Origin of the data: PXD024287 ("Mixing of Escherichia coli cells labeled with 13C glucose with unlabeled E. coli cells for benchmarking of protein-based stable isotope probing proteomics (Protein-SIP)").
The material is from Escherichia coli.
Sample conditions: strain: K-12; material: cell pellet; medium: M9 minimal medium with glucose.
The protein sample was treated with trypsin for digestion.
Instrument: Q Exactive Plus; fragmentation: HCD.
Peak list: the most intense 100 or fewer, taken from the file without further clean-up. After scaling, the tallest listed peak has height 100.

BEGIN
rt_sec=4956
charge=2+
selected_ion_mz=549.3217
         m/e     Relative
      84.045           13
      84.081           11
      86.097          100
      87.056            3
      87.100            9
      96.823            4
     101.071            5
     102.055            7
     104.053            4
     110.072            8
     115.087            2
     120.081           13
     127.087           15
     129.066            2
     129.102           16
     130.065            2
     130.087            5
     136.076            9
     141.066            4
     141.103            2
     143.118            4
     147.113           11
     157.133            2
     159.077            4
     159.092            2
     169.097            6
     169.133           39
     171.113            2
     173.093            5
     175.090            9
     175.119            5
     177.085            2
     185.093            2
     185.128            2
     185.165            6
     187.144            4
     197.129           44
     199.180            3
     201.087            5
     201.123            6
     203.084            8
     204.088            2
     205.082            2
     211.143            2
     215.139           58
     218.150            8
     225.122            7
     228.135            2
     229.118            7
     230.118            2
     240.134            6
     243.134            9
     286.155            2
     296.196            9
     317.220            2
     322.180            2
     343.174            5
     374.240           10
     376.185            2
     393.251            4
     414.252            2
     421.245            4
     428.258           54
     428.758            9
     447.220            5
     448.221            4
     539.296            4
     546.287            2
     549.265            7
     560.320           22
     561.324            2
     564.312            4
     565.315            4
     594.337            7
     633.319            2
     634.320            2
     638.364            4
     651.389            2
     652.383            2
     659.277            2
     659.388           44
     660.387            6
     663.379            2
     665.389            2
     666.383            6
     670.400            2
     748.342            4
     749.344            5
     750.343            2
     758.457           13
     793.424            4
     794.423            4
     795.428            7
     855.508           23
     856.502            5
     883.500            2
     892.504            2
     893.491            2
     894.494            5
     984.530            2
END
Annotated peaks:
147.113,y1+
218.150,y2+
317.220,y3+
374.240,y4+
560.320,y5+
659.388,y6+
758.457,y7+
855.508,y8+
428.258,y8++
243.134,b2+
129.102,y1-H2O+
130.087,y1-NH3+
201.123,y2-NH3+
225.122,b2-H2O+
322.180,b3-H2O+
421.245,b4-H2O+
102.055,a1+
215.139,a2+
143.118,int VA-CO
169.133,int PV-CO
171.113,int VA
197.129,int PV
211.143,int LP
228.135,int GVA
286.155,int VW
296.196,int PVV
343.174,int VWG
539.296,int PVVWG
638.364,int PVVWGV
84.045,immonium E-H2O
84.081,immonium K-NH3
86.097,immonium L/I
159.092,immonium W
87.100,immonium L/I 13C
428.758,y8++ 13C
561.324,y5+ 13C
660.387,y6+ 13C
Matches:
1) ELPVVWGVAK: 0.99
Mods: none; Chemical formula: C53H84N12O13; Theoretical neutral mass: 1096.6281 Da; Organism: Escherichia coli; Measured neutral mass: 1096.629 Da